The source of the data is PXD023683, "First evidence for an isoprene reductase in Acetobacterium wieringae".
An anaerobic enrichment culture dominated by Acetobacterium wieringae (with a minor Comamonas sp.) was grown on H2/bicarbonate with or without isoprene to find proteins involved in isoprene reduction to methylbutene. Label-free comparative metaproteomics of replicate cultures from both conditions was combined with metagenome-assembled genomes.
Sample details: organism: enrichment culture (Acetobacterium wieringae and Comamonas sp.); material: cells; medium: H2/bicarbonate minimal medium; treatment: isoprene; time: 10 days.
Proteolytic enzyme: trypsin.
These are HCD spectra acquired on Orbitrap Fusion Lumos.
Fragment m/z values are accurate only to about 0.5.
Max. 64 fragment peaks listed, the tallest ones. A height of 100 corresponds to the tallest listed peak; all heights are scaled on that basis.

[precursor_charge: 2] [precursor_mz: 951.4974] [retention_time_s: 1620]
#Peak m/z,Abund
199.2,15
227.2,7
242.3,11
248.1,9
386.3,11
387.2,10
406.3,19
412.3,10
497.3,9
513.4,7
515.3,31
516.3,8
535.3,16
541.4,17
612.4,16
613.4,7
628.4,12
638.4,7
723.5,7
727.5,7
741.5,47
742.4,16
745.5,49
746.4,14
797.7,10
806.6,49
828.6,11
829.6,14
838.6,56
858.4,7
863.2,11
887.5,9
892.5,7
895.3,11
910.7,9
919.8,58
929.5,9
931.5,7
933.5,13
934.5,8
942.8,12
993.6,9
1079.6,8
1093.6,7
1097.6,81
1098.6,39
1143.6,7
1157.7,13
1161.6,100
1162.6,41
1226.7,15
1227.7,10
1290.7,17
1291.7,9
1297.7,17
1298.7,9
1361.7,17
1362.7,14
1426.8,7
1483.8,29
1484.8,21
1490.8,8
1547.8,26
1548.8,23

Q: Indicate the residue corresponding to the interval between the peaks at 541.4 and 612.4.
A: A difference of 71.0 is observed; it matches alanine (A), residue mass 71.0.

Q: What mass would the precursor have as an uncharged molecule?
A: A neutral mass of 1900.980 Da follows from (m/z − 1.00728) × 2.

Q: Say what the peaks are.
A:
- 248.1: y2
- 406.3: y4
- 535.3: y5
- 745.5: y7
- 993.6: y9
- 1161.6: y11
- 1290.7: y12
- 1361.7: y13
- 1490.8: y14
- 1547.8: y15
- 895.3: y17++
- 227.2: b2
- 412.3: b4
- 541.4: b5
- 612.4: b6
- 741.5: b7
- 1157.7: b11
- 727.5: y7-H2O
- 1143.6: y11-H2O
- 829.6: y16-H2O++
- 723.5: b7-H2O
- 199.2: a2
- 513.4: a5
- 1226.7: a12
- 838.6: y16++ or b8
- 942.8: parent-H2O++
- 613.4: b6 isotope
- 742.4: b7 isotope
- 746.4: y7 isotope
- 1162.6: y11 isotope
- 1291.7: y12 isotope
- 1362.7: y13 isotope
- 1548.8: y15 isotope

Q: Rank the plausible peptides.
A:
* ILKGEAEPATM[Oxidation]PIESATK, very high, 99%

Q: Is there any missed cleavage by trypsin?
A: Number missed: 1, directly after K3.

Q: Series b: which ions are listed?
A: b2, b4, b5, b6, b7 and b11.